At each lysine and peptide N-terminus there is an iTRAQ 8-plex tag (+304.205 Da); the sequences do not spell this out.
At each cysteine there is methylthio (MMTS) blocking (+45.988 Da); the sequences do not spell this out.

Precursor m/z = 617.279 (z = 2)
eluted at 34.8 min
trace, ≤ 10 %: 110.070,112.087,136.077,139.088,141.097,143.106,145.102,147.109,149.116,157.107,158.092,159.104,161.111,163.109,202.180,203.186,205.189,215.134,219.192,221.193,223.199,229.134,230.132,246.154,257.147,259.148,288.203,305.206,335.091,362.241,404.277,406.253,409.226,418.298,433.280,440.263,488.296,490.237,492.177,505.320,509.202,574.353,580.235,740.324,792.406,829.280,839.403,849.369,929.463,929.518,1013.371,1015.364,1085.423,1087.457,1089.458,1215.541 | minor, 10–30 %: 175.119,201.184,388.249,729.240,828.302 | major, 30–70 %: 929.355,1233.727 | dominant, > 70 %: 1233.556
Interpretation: TVCAGGCAR
Reliability: firm, 99%
Modified residues: only the fixed ones | Calculated mass: 1232.5441 Da | Matched intensity: 40% | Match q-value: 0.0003 | Protein: Receptor tyrosine-protein kinase erbB-2 (ERBB2, P04626) | Protein's organism: Homo sapiens
Labelled peaks: 112.087 = R-NH3 immonium; 157.107 = y1-H2O; 158.092 = y1-NH3; 175.119 = y1; 229.134 = y2-NH3; 246.154 = y2; 406.253 = b1; 492.177 = y5-NH3; 505.320 = b2; 509.202 = y5; 580.235 = y6; 729.240 = y7; 828.302 = y8; 839.403 = b6; 1233.556 = prec

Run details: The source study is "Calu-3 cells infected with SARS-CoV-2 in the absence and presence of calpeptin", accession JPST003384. The specimen is from Homo sapiens. The digest was prepared with trypsin. Instrument | TripleTOF 5600.